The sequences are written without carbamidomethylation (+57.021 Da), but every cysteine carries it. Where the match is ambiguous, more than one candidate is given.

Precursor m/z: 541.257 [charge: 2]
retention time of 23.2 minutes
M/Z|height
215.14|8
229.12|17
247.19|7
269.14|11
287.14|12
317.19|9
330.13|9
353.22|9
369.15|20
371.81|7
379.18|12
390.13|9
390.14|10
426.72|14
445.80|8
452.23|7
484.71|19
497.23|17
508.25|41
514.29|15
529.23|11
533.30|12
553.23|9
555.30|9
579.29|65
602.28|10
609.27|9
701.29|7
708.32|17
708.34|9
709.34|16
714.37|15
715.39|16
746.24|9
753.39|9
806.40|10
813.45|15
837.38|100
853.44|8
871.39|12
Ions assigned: 508.25 (y4); 579.29 (y5); 708.34 (y6); 837.38 (y7); 484.71 (y8^2); 287.14 (y2-17); 330.13 (int(EEA))
Leading candidate: LMEEAGFER (99%)
Modifications: none
Chemical formula: C46H72N12O16S
Theoretical neutral mass: 1080.4910 Da
Share of listed intensity explained: 40%
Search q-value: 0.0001
Species: Brucella abortus
Precursor neutral mass: 1080.499 Da
Order not shown by the fragments: G6-R9

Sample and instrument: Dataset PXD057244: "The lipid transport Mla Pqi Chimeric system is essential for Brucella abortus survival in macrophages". The specimen is from Brucella abortus. The sample: material: cell lysate; extract: Strep-tag affinity pull-down of MpcA (MagStrep XT beads). Enzyme used for proteolysis: trypsin. Note that the instrument was timsTOF Pro.